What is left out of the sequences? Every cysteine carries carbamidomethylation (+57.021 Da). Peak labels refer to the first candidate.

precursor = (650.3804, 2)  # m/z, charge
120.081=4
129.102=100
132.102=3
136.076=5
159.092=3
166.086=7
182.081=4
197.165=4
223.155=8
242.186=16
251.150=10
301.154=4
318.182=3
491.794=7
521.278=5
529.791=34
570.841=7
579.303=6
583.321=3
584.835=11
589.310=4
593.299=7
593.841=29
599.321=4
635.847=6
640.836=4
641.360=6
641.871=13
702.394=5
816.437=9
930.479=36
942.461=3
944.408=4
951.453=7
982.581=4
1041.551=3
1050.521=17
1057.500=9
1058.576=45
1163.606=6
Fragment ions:
* 132.10 = y1
* 318.18 = y2
* 589.31 = y4
* 702.39 = y5
* 816.44 = y6
* 930.48 = y7
* 1058.58 = y8
* 529.79 = y8²⁺
* 593.84 = y9²⁺
* 242.19 = b2
* 982.58 = b8
* 491.79 = b8²⁺
* 584.84 = b9²⁺
* 1041.55 = y8-NH3
* 521.28 = y8-NH3²⁺
* 641.87 = parent-NH3²⁺
* 159.09 = immonium W
Proposed peptide: LKKNNLRDWL [high]
PTMs: none; Calculated monoisotopic mass: 1298.7459 Da; Precursor error: +0.3 ppm; Matched intensity: 50%; Cleavages seen: 8 of 9; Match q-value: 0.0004; Precursor neutral mass: 1298.746 Da; Order not shown by the fragments: R7-D8

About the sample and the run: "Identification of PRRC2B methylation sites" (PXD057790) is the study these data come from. Sample source (organism): Homo sapiens. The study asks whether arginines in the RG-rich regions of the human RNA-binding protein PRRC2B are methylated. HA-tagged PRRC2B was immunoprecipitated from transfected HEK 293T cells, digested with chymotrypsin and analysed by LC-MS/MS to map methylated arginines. Protein cleavage by chymotrypsin. Fragmentation was carried out by HCD, with Q Exactive as the instrument.